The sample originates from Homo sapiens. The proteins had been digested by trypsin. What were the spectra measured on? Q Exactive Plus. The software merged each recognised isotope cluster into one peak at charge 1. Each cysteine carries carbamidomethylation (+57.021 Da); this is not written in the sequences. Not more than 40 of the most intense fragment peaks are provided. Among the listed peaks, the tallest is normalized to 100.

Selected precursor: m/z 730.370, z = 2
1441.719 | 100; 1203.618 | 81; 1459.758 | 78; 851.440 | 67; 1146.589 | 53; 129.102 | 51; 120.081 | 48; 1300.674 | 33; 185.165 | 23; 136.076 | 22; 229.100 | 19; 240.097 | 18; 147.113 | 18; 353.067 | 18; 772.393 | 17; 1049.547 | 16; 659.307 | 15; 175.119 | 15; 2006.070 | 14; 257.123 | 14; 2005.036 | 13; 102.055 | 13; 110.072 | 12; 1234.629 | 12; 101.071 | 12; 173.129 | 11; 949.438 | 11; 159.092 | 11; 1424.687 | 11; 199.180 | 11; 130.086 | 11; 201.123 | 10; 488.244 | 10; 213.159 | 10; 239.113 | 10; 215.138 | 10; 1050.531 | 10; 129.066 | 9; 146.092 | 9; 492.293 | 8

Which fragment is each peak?
y1 +R	175.12
y4 +FLG	492.29
y7 +PFD	851.44
y9 +PT	1049.55
y10 +P	1146.59
y11 +G	1203.62
b2 +QQ	257.12
b2-H2O	239.11
b2-NH3	240.10
a1	101.07
F immonium	120.08

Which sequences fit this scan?
- QQGPPTPFDFLGR | confident